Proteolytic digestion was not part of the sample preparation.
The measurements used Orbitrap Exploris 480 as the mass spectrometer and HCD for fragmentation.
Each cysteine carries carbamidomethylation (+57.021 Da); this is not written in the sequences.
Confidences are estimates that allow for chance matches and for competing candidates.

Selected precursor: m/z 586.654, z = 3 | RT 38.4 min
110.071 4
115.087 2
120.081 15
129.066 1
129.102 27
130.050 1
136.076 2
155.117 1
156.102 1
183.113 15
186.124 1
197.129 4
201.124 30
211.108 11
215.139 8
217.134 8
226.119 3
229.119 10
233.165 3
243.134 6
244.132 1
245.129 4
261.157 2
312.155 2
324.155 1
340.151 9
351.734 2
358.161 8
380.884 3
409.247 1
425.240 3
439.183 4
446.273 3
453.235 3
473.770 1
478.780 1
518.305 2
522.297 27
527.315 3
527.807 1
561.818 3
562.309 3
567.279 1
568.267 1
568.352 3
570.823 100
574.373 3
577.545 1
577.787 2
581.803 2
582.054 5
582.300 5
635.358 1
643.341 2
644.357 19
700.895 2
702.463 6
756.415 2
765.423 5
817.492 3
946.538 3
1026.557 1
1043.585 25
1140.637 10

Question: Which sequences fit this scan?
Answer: EVEIFPPEDKKAIRS (high, 99%)

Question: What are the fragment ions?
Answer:
446.27,y4
574.37,y5
702.46,y6
351.73,y6++
817.49,y7
409.25,y7++
946.54,y8
473.77,y8++
1043.59,y9
522.30,y9++
1140.64,y10
570.82,y10++
644.36,y11++
700.90,y12++
765.42,y13++
229.12,b2
358.16,b3
1026.56,y9-NH3
561.82,y10-H2O++
562.31,y10-NH3++
635.36,y11-H2O++
756.42,y13-H2O++
211.11,b2-H2O
340.15,b3-H2O
453.24,b4-H2O
201.12,a2
215.14,internal-EI-CO
217.13,internal-FP-CO
243.13,internal-EI
244.13,internal-DK
245.13,internal-FP
324.16,internal-PPE
439.18,internal-PPED
567.28,internal-PPEDK
120.08,imm. F

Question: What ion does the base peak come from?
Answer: m/z: 570.823 | Ion: y10++ | Description: the last 10 residues (PPEDKKAIRS), charge 2+